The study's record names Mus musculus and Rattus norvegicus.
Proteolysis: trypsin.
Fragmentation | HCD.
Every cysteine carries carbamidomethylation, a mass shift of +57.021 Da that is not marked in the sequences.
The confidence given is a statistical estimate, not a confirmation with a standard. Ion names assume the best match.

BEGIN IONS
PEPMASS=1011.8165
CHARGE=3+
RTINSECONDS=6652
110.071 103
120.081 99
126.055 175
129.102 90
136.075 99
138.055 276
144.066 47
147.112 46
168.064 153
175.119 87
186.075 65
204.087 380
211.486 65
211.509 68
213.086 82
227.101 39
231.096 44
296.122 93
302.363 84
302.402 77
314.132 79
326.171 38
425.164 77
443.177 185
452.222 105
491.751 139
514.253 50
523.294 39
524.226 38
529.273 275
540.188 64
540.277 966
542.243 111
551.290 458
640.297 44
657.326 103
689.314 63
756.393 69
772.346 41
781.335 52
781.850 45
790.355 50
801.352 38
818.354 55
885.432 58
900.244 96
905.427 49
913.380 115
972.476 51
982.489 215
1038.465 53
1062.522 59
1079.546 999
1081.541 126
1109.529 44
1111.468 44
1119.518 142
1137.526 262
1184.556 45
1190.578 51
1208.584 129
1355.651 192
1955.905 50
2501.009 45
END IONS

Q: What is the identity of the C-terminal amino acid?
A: Arginine (R)

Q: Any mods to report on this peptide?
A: No, none to report.

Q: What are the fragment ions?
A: imm(H) = 110.07, imm(F) = 120.08, y2-17^2+ = 144.07, y1 = 175.12, internal-PD = 213.09, internal-EP = 227.10, internal-TE = 231.10, internal-PDT-18 = 296.12, internal-PDT = 314.13, internal-PEV = 326.17, internal-PDTE = 443.18, b4 = 452.22, y9^2+ = 491.75, a5 = 523.29, y5 = 529.27, y10^2+ = 540.28, internal-PDTEV = 542.24, b5 = 551.29, y6-17 = 640.30, y6 = 657.33, internal-PDTEVF = 689.31, y7 = 756.39, b15-18^2+ = 781.34, b15-17^2+ = 781.85, b15^2+ = 790.36, y8 = 885.43, y9 = 982.49, b10 = 1038.47, y10-17 = 1062.52, y10 = 1079.55, a11 = 1109.53, b11-18 = 1119.52, b11 = 1137.53, y22-18^2+ = 1184.56, y11-18 = 1190.58, y11 = 1208.58, y12 = 1355.65

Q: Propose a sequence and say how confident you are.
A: SNLHVPGMDSVPDTEVFEPPEVQPGAER, probability 99%

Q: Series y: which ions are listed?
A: y1, y5, y6, y7, y8, y9, y10, y11 and y12.

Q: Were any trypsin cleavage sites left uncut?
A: None were missed.

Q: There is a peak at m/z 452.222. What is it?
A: The m/z 452.222 peak is b4, meaning the first 4 residues (SNLH), charge 1+.

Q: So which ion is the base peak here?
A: Peak m/z 1079.546 -> y10: the last 10 residues (PPEVQPGAER), charge 1+.